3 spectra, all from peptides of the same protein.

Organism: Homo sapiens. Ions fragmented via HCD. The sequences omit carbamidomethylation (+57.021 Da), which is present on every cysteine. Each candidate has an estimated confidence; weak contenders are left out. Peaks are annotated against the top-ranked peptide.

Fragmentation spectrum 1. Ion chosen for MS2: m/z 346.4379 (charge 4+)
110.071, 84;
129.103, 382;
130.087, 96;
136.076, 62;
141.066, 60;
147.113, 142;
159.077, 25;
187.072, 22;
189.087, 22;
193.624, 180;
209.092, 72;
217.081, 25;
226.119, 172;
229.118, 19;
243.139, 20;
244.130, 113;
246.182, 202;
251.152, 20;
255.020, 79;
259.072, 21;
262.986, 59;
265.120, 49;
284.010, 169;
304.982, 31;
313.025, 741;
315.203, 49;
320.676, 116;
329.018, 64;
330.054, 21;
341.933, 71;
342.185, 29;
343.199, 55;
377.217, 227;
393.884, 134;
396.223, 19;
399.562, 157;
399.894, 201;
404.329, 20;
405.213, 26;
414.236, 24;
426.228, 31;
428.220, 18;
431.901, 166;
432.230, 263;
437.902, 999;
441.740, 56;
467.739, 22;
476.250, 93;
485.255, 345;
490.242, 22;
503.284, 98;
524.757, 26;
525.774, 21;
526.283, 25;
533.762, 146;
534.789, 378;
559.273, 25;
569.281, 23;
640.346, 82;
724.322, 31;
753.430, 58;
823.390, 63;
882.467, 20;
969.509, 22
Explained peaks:
y1 +K: 147.113
y2 +V: 246.182
y4 +QE: 503.284
y5 +H: 640.346
y5++: 320.676
y6 +L: 753.430
y6++: 377.217
y7 +E: 882.467
y7++: 441.740
y8 +S: 969.509
y8++: 485.255
y9++ +V: 534.789
y10+++ +K: 399.562
y11+++ +D: 437.902
b2 +AD: 187.072
b4 +KV: 414.236
b10++: 569.281
y1-H2O: 129.103
y1-NH3: 130.087
y4-H2O++: 243.139
y8-H2O++: 476.250
y9-NH3++: 526.283
b4-H2O: 396.223
a2: 159.077
p-H2O++++: 341.933
p-NH3++++: 342.185
SE-CO internal: 189.087
SE internal: 217.081
EV internal: 229.118
DK internal: 244.130
LH internal: 251.152
KVS internal: 315.203
DKV internal: 343.199
Imm-H: 110.071
y10+++ M+1: 399.894
Call: ADKVSELHQEVK (secure)

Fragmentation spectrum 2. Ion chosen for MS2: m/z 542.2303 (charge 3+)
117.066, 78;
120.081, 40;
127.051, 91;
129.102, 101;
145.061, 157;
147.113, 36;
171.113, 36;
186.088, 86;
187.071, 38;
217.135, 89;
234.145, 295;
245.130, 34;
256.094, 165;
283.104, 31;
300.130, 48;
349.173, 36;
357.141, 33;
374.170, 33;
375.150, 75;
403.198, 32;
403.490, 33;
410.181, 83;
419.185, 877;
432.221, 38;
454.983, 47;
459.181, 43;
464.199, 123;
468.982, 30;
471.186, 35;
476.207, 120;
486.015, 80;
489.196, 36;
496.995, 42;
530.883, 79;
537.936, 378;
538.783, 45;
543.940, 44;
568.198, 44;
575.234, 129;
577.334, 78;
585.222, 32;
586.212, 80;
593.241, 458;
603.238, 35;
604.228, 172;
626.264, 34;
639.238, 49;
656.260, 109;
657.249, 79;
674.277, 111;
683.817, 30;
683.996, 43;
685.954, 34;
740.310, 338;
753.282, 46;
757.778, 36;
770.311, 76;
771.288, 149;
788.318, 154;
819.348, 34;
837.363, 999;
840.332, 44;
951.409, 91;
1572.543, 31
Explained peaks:
y1 +K: 147.113
y2 +S: 234.145
y3 +D: 349.173
y4 +D: 464.199
y5 +E: 593.241
y6 +F: 740.310
y7 +P: 837.363
y7++: 419.185
y8 +N: 951.409
y8++: 476.207
b2 +GS: 145.061
b4 +ET: 375.150
b5 +N: 489.196
b7 +GG: 603.238
b8 +A: 674.277
b9 +N: 788.318
y1-H2O: 129.102
y5-H2O: 575.234
y7-H2O: 819.348
y7-H2O++: 410.181
b2-H2O: 127.051
b3-H2O: 256.094
b4-H2O: 357.141
b5-H2O: 471.186
b7-H2O: 585.222
b7-NH3: 586.212
b8-H2O: 656.260
b8-NH3: 657.249
b9-H2O: 770.311
b9-NH3: 771.288
a2: 117.066
AN internal: 186.088
PF-CO internal: 217.135
PF internal: 245.130
NGGA internal: 300.130
PFE internal: 374.170
PFEDD internal: 604.228
Imm-F: 120.081
Call: GSETNGGANPFEDDSK (secure)

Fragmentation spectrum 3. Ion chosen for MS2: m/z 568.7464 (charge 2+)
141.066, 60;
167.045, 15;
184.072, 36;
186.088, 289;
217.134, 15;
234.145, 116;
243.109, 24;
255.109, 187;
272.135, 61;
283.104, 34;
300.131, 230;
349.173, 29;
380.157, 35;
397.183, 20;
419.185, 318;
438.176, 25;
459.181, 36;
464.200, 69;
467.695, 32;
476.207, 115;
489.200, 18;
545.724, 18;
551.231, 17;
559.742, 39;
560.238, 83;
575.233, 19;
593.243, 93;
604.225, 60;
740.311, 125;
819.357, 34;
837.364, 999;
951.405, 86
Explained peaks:
y2 +SK: 234.145
y3 +D: 349.173
y4 +D: 464.200
y5 +E: 593.243
y6 +F: 740.311
y7 +P: 837.364
y7++: 419.185
y8 +N: 951.405
y8++: 476.207
b3 +GGA: 186.088
b4 +N: 300.131
b5 +P: 397.183
y5-H2O: 575.233
y7-H2O: 819.357
y8-NH3++: 467.695
b4-NH3: 283.104
b5-NH3: 380.157
a4: 272.135
p-H2O++: 559.742
p-NH3++: 560.238
GAN internal: 243.109
PFED internal: 489.200
PFEDD internal: 604.225
Call: GGANPFEDDSK (secure)

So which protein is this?
Protein kinase C and casein kinase substrate in neurons protein 1 (PACSIN1, Q9BY11).

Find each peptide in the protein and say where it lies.
ADKVSELHQEVK (91-102), GSETNGGANPFEDDSK (371-386), GGANPFEDDSK (376-386).

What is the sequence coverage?
Sequence coverage is 6% (28 of 444 residues).